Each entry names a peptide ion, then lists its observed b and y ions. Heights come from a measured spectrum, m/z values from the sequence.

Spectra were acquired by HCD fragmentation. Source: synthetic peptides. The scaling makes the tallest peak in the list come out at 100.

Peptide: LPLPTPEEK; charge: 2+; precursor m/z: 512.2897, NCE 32
[147.113, 2] "y1+",
[211.144, 52] "b2+",
[276.155, 6] "y2+",
[324.228, 7] "b3+",
[350.679, 12] "y6++",
[407.221, 2] "y7++",
[455.748, 12] "y8++",
[502.251, 39] "y4+",
[603.298, 6] "y5+",
[700.351, 100] "y6+",
[748.424, 2] "b7+",
[813.435, 22] "y7+",
[910.488, 11] "y8+"

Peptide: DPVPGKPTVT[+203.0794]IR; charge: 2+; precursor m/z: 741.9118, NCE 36
[175.119, 6] "y1+",
[213.087, 40] "b2+",
[288.203, 1] "y2+",
[312.155, 15] "b3+",
[509.301, 4] "y7++",
[586.338, 24] "y9++",
[592.330, 2] "y3+",
[684.398, 2] "y11++",
[691.398, 2] "y4+",
[792.446, 3] "y5+",
[889.499, 98] "y6+",
[1017.594, 4] "y7+",
[1074.615, 14] "y8+",
[1171.668, 100] "y9+",
[1270.737, 4] "y10+"

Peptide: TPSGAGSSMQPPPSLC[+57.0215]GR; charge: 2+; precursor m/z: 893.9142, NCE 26
[199.108, 2] "b2+",
[232.140, 2] "y2+",
[392.171, 4] "y3+",
[414.198, 4] "b5+",
[471.220, 2] "b6+",
[558.252, 2] "b7+",
[645.284, 2] "b8+",
[689.340, 4] "y6+",
[776.324, 5] "b9+",
[786.393, 11] "y7+",
[794.864, 3] "y16++",
[843.390, 6] "y17++",
[883.445, 100] "y8+",
[904.383, 39] "b10+",
[1001.436, 3] "b11+",
[1011.504, 9] "y9+",
[1098.488, 2] "b12+",
[1142.545, 5] "y10+",
[1229.577, 5] "y11+",
[1316.609, 3] "y12+",
[1373.630, 5] "y13+",
[1395.657, 1] "b15+",
[1501.689, 1] "y15+",
[1588.721, 1] "y16+"

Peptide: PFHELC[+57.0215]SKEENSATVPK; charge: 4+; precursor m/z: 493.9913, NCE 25
[147.113, 16] "y1+",
[244.166, 100] "y2+",
[312.661, 16] "b5++",
[343.234, 16] "y3+",
[382.187, 11] "b3+",
[392.676, 11] "b6++",
[444.282, 95] "y4+",
[457.871, 11] "b11+++",
[486.882, 37] "b12+++",
[488.245, 26] "y13+++",
[510.561, 11] "b13+++",
[511.230, 16] "b4+",
[515.319, 26] "y5+",
[595.307, 16] "y11++",
[602.351, 26] "y6+",
[625.968, 16] "y16+++",
[629.282, 21] "b10++",
[675.322, 42] "y12++",
[686.304, 26] "b11++",
[729.820, 47] "b12++",
[765.338, 16] "b13++",
[815.862, 11] "b14++"

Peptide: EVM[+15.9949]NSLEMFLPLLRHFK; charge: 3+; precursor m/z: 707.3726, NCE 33
[147.113, 7] "y1+",
[229.118, 23] "b2+",
[294.181, 7] "y2+",
[376.154, 3] "b3+",
[431.240, 5] "y3+",
[455.785, 30] "y7++",
[512.327, 10] "y8++",
[585.861, 6] "y9++",
[587.341, 8] "y4+",
[651.381, 15] "y10++",
[700.425, 7] "y5+",
[715.902, 21] "y11++",
[772.445, 16] "y12++",
[813.509, 7] "y6+",
[815.961, 17] "y13++",
[819.355, 1] "b7+",
[845.439, 1] "b14++",
[872.982, 19] "y14++",
[910.562, 100] "y7+",
[946.500, 8] "y15++",
[1023.646, 17] "y8+",
[1170.715, 10] "y9+",
[1301.755, 6] "y10+",
[1430.798, 4] "y11+"

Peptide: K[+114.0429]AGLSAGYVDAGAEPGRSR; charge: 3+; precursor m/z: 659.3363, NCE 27
[286.667, 4] "y5++",
[314.182, 12] "b2+",
[371.204, 4] "b3+",
[450.736, 15] "y9++",
[484.288, 7] "b4+",
[508.249, 1] "y10++",
[557.784, 1] "y11++",
[571.320, 2] "b5+",
[572.326, 4] "y5+",
[639.315, 2] "y12++",
[642.357, 2] "b6+",
[667.826, 11] "y13++",
[703.345, 13] "y14++",
[746.861, 42] "y15++",
[803.403, 11] "y16++",
[831.913, 100] "y17++",
[862.442, 1] "b8+",
[867.432, 29] "y18++",
[900.465, 3] "y9+",
[1076.537, 2] "b10+"

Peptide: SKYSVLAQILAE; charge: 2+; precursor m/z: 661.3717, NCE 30
[148.060, 60] "y1+",
[216.134, 16] "b2+",
[219.098, 100] "y2+",
[332.182, 17] "y3+",
[375.213, 7] "b7++",
[379.198, 2] "b3+",
[439.243, 21] "b8++",
[445.266, 5] "y4+",
[466.230, 5] "b4+",
[495.785, 11] "b9++",
[552.327, 2] "b10++",
[565.298, 18] "b5+",
[573.324, 4] "y5+",
[644.361, 3] "y6+",
[678.382, 20] "b6+",
[749.419, 20] "b7+",
[757.445, 3] "y7+",
[877.478, 72] "b8+",
[990.562, 77] "b9+",
[1103.646, 26] "b10+",
[1174.683, 8] "b11+"

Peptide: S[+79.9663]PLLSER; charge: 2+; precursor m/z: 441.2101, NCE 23
[175.119, 4] "y1+",
[265.058, 3] "b2+",
[304.162, 2] "y2+",
[309.184, 2] "y5++",
[357.711, 35] "y6++",
[378.142, 20] "b3+",
[391.194, 40] "y3+",
[491.227, 3] "b4+",
[504.278, 100] "y4+",
[617.362, 24] "y5+",
[714.414, 6] "y6+"

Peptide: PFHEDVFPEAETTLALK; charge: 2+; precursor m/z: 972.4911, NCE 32
[147.113, 31] "y1+",
[245.128, 7] "b2+",
[260.197, 28] "y2+",
[331.234, 19] "y3+",
[382.187, 42] "b3+",
[444.318, 15] "y4+",
[511.230, 25] "b4+",
[545.366, 13] "y5+",
[585.267, 8] "b10++",
[626.257, 54] "b5+",
[646.413, 15] "y6+",
[649.788, 9] "b11++",
[725.325, 57] "b6+",
[775.456, 8] "y7+",
[850.430, 45] "y15++",
[872.394, 61] "b7+",
[975.536, 6] "y9+",
[1072.589, 100] "y10+",
[1169.526, 13] "b10+",
[1219.657, 54] "y11+",
[1298.569, 5] "b11+",
[1318.725, 12] "y12+",
[1433.752, 29] "y13+",
[1562.795, 21] "y14+",
[1684.785, 6] "b15+"

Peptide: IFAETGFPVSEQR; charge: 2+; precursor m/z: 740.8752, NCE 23
[175.119, 2] "y1+",
[261.160, 30] "b2+",
[303.178, 4] "y2+",
[332.197, 16] "b3+",
[358.190, 1] "y6++",
[432.220, 3] "y3+",
[461.239, 14] "b4+",
[510.759, 3] "y9++",
[519.252, 14] "y4+",
[562.287, 8] "b5+",
[575.280, 2] "y10++",
[610.799, 11] "y11++",
[618.321, 2] "y5+",
[619.309, 11] "b6+",
[684.333, 8] "y12++",
[715.373, 100] "y6+",
[766.377, 25] "b7+",
[862.442, 20] "y7+",
[863.430, 7] "b8+",
[919.463, 45] "y8+",
[962.498, 4] "b9+",
[1020.511, 38] "y9+",
[1149.553, 16] "y10+",
[1220.591, 30] "y11+"

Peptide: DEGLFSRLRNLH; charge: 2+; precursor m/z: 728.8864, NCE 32
[156.077, 60] "y1+",
[245.077, 7] "b2+",
[269.161, 5] "y2+",
[302.098, 18] "b3+",
[383.204, 8] "y3+",
[415.182, 6] "b4+",
[521.799, 2] "y8++",
[537.788, 6] "b9++",
[539.305, 3] "y4+",
[594.810, 15] "b10++",
[606.852, 45] "y10++",
[651.352, 14] "b11++",
[652.389, 6] "y5+",
[671.373, 100] "y11++",
[805.384, 2] "b7+",
[1074.569, 2] "b9+"